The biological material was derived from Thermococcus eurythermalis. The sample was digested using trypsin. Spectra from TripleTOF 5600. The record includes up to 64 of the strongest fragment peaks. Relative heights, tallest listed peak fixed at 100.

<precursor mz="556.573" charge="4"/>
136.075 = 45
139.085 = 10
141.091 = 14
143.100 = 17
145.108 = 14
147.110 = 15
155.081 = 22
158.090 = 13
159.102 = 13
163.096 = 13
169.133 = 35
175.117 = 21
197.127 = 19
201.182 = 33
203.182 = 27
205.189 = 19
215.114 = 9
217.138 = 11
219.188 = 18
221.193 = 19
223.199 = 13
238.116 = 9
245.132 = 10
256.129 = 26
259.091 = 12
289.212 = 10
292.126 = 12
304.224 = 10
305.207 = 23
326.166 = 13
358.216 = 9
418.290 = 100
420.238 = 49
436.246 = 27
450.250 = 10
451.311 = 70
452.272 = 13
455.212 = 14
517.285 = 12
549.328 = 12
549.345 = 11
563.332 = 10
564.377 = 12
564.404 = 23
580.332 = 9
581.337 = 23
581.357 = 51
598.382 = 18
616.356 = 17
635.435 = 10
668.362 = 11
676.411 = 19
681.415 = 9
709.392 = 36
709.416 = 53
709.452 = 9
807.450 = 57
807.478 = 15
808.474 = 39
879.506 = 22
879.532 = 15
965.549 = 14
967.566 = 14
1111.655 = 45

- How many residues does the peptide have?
  15 residues long.

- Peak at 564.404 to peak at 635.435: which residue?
  The two peaks differ by 71.031; this matches alanine (A), residue mass 71.037.

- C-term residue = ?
  Lysine, symbol K.

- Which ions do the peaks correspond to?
  136.075 (immonium Y), 238.116 (int PGT-H2O), 256.129 (int PGT), 326.166 (int PVE), 418.290 (b1), 451.311 (y1), 455.212 (int PVEE), 564.404 (y2), 581.357 (b2), 635.435 (y3), 681.415 (a3), 709.416 (b3), 808.474 (b4), 879.532 (b5)

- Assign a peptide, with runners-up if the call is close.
  [iTRAQ8plex]-LYQVAPGTPVEEAIK[iTRAQ8plex]
Match confidence: 99%

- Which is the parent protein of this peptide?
  Dinitrogenase iron-molybdenum cofactor (TEU_10215, A0A097QW52), residues 90 to 104.

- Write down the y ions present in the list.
  y1, y2 and y3.

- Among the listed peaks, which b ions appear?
  b1, b2, b3, b4 and b5.